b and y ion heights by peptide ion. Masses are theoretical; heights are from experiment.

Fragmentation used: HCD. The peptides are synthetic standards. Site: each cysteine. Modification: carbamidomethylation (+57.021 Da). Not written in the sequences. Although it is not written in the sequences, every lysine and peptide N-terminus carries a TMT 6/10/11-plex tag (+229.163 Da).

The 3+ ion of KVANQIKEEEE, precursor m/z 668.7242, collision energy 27
```text
    148.060 = 16 "y1"
    277.103 = 6 "y2"
    294.218 = 28 "b1 2+"
    343.752 = 44 "b2 2+"
    379.270 = 81 "b3 2+"
    436.292 = 56 "b4 2+"
    500.321 = 94 "b5 2+"
    535.188 = 3 "y4"
    556.863 = 100 "b6 2+"
    587.428 = 9 "b1"
    686.497 = 3 "b2"
    735.492 = 16 "b7 2+"
    757.534 = 3 "b3"
    800.013 = 9 "b8 2+"
    864.535 = 12 "b9 2+"
    871.577 = 6 "b4"
    892.446 = 37 "y5"
    929.056 = 6 "b10 2+"
    999.635 = 3 "b5"
    1005.530 = 16 "y6"
    1133.589 = 9 "y7"
    1247.632 = 12 "y8"
    1318.669 = 6 "y9"
```

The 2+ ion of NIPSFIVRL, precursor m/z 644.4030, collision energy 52
```text
    288.203 = 5 "y2"
    344.213 = 100 "b1"
    387.271 = 6 "y3"
    457.297 = 52 "b2"
    554.350 = 3 "b3"
    641.382 = 25 "b4"
    647.424 = 1 "y5"
    788.450 = 7 "b5"
    831.509 = 5 "y7"
```

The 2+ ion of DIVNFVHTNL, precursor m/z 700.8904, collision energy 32
```text
    246.145 = 3 "y2"
    345.197 = 12 "b1"
    347.193 = 7 "y3"
    458.281 = 11 "b2"
    484.251 = 40 "y4"
    527.798 = 75 "b7 2+"
    528.795 = 11 "y9 2+"
    557.350 = 14 "b3"
    578.322 = 49 "b8 2+"
    583.320 = 4 "y5"
    635.343 = 24 "b9 2+"
    671.393 = 47 "b4"
    730.388 = 1 "y6"
    818.461 = 78 "b5"
    917.529 = 100 "b6"
    1054.588 = 5 "b7"
```

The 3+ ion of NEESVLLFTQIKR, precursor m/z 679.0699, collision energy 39
```text
    175.119 = 40 "y1"
    266.692 = 1 "y2 2+"
    344.213 = 27 "b1"
    387.263 = 4 "y4 2+"
    437.787 = 6 "y5 2+"
    473.256 = 31 "b2"
    511.321 = 6 "y6 2+"
    532.377 = 6 "y2"
    567.863 = 7 "y7 2+"
    602.298 = 46 "b3"
    624.406 = 6 "y8 2+"
    645.461 = 6 "y3"
    673.940 = 2 "y9 2+"
    689.330 = 100 "b4"
    717.456 = 10 "y10 2+"
    773.519 = 10 "y4"
    781.977 = 6 "y11 2+"
    788.399 = 99 "b5"
    846.498 = 8 "y12 2+"
    874.567 = 22 "y5"
    901.483 = 69 "b6"
    931.045 = 12 "b12 2+"
    1014.567 = 25 "b7"
    1021.636 = 32 "y6"
    1134.720 = 29 "y7"
    1161.635 = 6 "b8"
    1247.804 = 25 "y8"
    1262.683 = 3 "b9"
    1346.872 = 6 "y9"
    1433.904 = 11 "y10"
    1562.947 = 4 "y11"
    1691.989 = 3 "y12"
```

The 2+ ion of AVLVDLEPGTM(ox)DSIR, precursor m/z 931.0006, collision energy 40
```text
    175.119 = 41 "y1"
    288.203 = 10 "y2"
    301.207 = 100 "b1"
    375.235 = 74 "y3"
    400.276 = 88 "b2"
    490.262 = 9 "y4"
    513.360 = 60 "b3"
    612.428 = 20 "b4"
    727.455 = 68 "b5"
    731.366 = 2 "y13 2+"
    840.539 = 15 "b6"
    892.419 = 2 "y8"
    969.582 = 16 "b7"
```

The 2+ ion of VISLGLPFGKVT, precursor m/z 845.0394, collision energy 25
```text
    329.239 = 38 "b1"
    442.323 = 34 "b2"
    529.355 = 19 "b3"
    576.392 = 5 "y3"
    633.413 = 6 "y4"
    642.439 = 32 "b4"
    699.460 = 21 "b5"
    735.976 = 34 "b10 2+"
    780.482 = 3 "y5"
    785.510 = 75 "b11 2+"
    812.544 = 86 "b6"
    877.534 = 100 "y6"
    990.619 = 8 "y7"
    1047.640 = 27 "y8"
    1160.724 = 9 "y9"
    1247.756 = 20 "y10"
    1360.840 = 14 "y11"
```

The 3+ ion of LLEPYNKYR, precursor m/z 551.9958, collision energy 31
```text
    175.119 = 11 "y1"
    338.182 = 1 "y2"
    343.254 = 11 "b1"
    348.224 = 2 "y3 2+"
    405.245 = 2 "y4 2+"
    456.338 = 11 "b2"
    535.303 = 100 "y6 2+"
    585.381 = 68 "b3"
    599.825 = 5 "y7 2+"
    656.367 = 20 "y8 2+"
    658.903 = 19 "b7 2+"
    682.434 = 2 "b4"
    740.434 = 21 "b8 2+"
    809.483 = 1 "y4"
    845.497 = 4 "b5"
    972.546 = 2 "y5"
    1069.599 = 7 "y6"
    1198.642 = 2 "y7"
```

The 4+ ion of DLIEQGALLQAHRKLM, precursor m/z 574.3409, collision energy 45
```text
    150.058 = 3 "y1"
    345.197 = 66 "b1"
    457.284 = 7 "y5 2+"
    458.281 = 100 "b2"
    492.802 = 8 "y6 2+"
    556.832 = 15 "y7 2+"
    571.365 = 50 "b3"
    613.374 = 24 "y8 2+"
    620.400 = 5 "y3"
    669.916 = 15 "y9 2+"
    700.408 = 26 "b4"
    705.434 = 4 "y10 2+"
    733.945 = 15 "y11 2+"
    885.488 = 5 "b6"
    956.525 = 4 "b7"
    1310.752 = 4 "b10"
```

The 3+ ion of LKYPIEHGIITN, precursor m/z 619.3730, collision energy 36
```text
    133.061 = 13 "y1"
    234.108 = 22 "y2"
    347.193 = 2 "y3"
    432.291 = 13 "b3 2+"
    460.277 = 4 "y4"
    537.360 = 22 "b5 2+"
    601.881 = 100 "b6 2+"
    670.411 = 24 "b7 2+"
    698.921 = 83 "b8 2+"
    755.463 = 22 "b9 2+"
    812.005 = 4 "b10 2+"
    863.576 = 2 "b3"
    1202.755 = 2 "b6"
```